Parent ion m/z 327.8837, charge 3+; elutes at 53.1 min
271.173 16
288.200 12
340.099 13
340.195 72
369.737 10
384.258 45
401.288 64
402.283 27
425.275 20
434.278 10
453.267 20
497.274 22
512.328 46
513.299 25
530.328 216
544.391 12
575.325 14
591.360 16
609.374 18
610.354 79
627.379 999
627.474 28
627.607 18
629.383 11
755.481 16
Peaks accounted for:
* 271.17 = y2-NH3
* 288.20 = y2
* 384.26 = y3-NH3
* 401.29 = y3
* 453.27 = internal PELL
* 512.33 = y4-H2O
* 513.30 = y4-NH3
* 530.33 = y4
* 609.37 = y5-H2O
* 610.35 = y5-NH3
* 627.38 = y5
* 755.48 = y6
Best candidate: LLKPELLR
Conf.: 99%
Could also be: nothing close
Molecular formula: C46H84N12O11; Mass error: -9.1 ppm; Bond coverage: 5 of 7; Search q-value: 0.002; Measured neutral mass: 980.629 Da

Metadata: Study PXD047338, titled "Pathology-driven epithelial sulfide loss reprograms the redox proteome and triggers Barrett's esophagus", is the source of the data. Species sampled: Homo sapiens. Sample details: material: esophageal biopsy. The peptides come from proteins digested with trypsin. Data were collected on timsTOF Pro 2.